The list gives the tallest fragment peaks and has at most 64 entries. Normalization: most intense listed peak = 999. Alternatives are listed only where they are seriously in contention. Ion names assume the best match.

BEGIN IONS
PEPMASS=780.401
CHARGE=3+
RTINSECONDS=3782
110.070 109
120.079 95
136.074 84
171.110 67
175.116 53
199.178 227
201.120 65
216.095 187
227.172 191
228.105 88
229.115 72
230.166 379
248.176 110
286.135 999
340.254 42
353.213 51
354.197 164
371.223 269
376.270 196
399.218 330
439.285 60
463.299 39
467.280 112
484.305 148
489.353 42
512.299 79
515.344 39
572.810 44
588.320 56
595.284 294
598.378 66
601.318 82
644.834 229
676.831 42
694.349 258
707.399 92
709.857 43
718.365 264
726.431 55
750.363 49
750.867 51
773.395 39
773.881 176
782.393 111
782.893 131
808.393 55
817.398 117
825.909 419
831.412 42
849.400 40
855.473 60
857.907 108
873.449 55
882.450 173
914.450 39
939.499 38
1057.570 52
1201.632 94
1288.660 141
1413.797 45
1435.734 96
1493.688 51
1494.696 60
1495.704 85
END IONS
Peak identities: y1 at 376.270, y10 2+ at 676.831, y11 2+ at 750.363, y13 2+ at 857.907, y14 2+ at 914.450, b2 at 171.110, b3 at 286.135, b4 at 399.218, b5 at 512.299, y2-NH3 at 515.344, y9-CH4SO at 1201.632, y10-CH4SO at 1288.660, y10-CH4SO 2+ at 644.834, y11-CH4SO at 1435.734, y11-CH4SO 2+ at 718.365, y13-CH4SO 2+ at 825.909, y13-NH3 2+ at 849.400, y14-CH4SO 2+ at 882.450, a4 at 371.223, a5 at 484.305, int(LLI) at 340.254, immonium F at 120.079, whole tag at 230.166, y11 2+ isotope at 750.867
Suggested sequence: LGDLLISQFSGSNAEQM[Oxidation]RK[TMT6plex]
P(correct): 90%
Chemical formula: C97[13C]4H168N27[15N]O33S
Theoretical neutral mass: 2338.2154 Da
Explained intensity: 54%
Cleavages seen: 8 of 18
Protein match: Rho guanine nucleotide exchange factor 2 (Arhgef2, Q60875)
Species: Mus musculus
Measured neutral mass: 2338.181 Da

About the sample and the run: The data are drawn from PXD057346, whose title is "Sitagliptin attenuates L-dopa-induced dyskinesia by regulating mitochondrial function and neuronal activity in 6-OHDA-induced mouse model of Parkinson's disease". Source species: Mus musculus. Recorded for this sample: run type: fraction series; material: striatum; mixed conditions: vehicle + L-dopa and sitagliptin + L-dopa; fraction: fraction 09. Digested with trypsin. Instrument used: Orbitrap Exploris 240. Fragmentation used: HCD.